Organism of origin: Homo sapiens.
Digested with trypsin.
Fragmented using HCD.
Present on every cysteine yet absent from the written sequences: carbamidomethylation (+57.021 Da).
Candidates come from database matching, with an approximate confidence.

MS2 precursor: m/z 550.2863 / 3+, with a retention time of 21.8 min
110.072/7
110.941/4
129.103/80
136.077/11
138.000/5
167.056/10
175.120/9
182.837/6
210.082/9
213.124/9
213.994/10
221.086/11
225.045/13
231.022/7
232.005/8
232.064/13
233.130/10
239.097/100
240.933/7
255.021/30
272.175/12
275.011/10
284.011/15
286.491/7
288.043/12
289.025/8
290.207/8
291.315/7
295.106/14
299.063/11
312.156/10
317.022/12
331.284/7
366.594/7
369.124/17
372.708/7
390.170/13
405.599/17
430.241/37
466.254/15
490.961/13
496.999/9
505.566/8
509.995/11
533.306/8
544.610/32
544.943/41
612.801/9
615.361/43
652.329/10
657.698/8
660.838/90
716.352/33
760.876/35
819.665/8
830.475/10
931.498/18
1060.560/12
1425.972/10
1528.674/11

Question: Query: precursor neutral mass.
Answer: Taking the proton mass 1.00728 off the m/z and then multiplying by 3 gives 1647.837 Da.

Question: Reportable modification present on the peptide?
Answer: Negative.

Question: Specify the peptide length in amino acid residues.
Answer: Number of residues: 15.

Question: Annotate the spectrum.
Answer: 175.120 = y1 | 272.175 = y2 | 430.241 = y4 | 615.361 = y6 | 931.498 = y9 | 466.254 = y9^2+ | 1060.560 = y10 | 660.838 = y12^2+ | 760.876 = y14^2+ | 652.329 = y12-NH3^2+ | 716.352 = y13-H2O^2+ | 312.156 = b3-NH3 | 544.610 = precursor-NH3^3+ | 390.170 = int. EPY | 136.077 = imm. Y | 544.943 = precursor-NH3^3+ 13C

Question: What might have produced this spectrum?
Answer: KAEPYETSQGKGTPR
Estimated confidence: confident, 99%

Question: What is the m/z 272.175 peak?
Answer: The signal at m/z 272.175 corresponds to y2, namely the last 2 residues (PR), charge 1+.

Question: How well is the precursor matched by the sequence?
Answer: m/z (calc) = 550.2812; error = +9.3 ppm.

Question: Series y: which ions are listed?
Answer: y1, y2, y4, y6, y9, y10, y12 and y14.